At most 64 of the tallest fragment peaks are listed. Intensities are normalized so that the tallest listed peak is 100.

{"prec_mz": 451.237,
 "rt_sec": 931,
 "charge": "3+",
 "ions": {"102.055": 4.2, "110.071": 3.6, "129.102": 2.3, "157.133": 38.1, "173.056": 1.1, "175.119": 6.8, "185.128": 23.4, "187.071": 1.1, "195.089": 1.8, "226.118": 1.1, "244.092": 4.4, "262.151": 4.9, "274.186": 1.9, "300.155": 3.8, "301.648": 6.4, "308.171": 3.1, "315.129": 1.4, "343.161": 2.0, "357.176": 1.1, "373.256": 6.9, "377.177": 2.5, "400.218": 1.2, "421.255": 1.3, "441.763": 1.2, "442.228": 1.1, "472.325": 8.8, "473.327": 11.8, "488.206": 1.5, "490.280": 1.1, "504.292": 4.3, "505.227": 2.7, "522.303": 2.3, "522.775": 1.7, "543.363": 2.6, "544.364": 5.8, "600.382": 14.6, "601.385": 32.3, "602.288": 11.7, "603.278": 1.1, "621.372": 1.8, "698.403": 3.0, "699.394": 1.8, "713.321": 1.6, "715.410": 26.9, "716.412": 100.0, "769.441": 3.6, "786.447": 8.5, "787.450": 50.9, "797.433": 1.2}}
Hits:
1) GHLLTVEPQDSR	90%
Mods: none
Elemental formula: C57H94N18O20
Calculated monoisotopic mass: 1350.6892 Da
Intensity explained: 13%
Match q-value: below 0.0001
Species: Akkermansia muciniphila
Measured neutral mass: 1350.689 Da
Peaks accounted for: 175.12 is y1; 262.15 is y2; 377.18 is y3; 602.29 is y5; 301.65 is y5^2; 195.09 is b2; 308.17 is b3; 421.26 is b4; 522.30 is b5; 621.37 is b6; 488.21 is y4-17; 713.32 is y6-18; 504.29 is b5-18; 102.06 is imm. E; 110.07 is imm. H
Further peaks fit a co-eluting peptide: LADGAVVVR (2+), giving 185.13 is b2; 274.19 is y2; 300.16 is b3; 357.18 is b4; 373.26 is y3; 472.33 is y4; 543.36 is y5; 600.38 is y6; 715.41 is y7; 786.45 is y8

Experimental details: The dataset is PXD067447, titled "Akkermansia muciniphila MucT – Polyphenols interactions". The analysed material came from Akkermansia muciniphila ATCC BAA-835. The study examines how the gut bacterium Akkermansia muciniphila MucT adapts at the proteome level to dietary proanthocyanidins, with attention to iron acquisition and xenosiderophore uptake. Cultures were grown in basal medium with cranberry PACs, grape skin PACs, urolithin A or a vehicle control, in triplicate, and harvested after 12 and 21 hours. Experimental condition: strain: MucT (ATCC BAA-835); material: cells; medium: basal medium; treatment: vehicle control; time: 12 h. Enzyme: trypsin. Which instrument and fragmentation? Orbitrap Exploris 480 and HCD.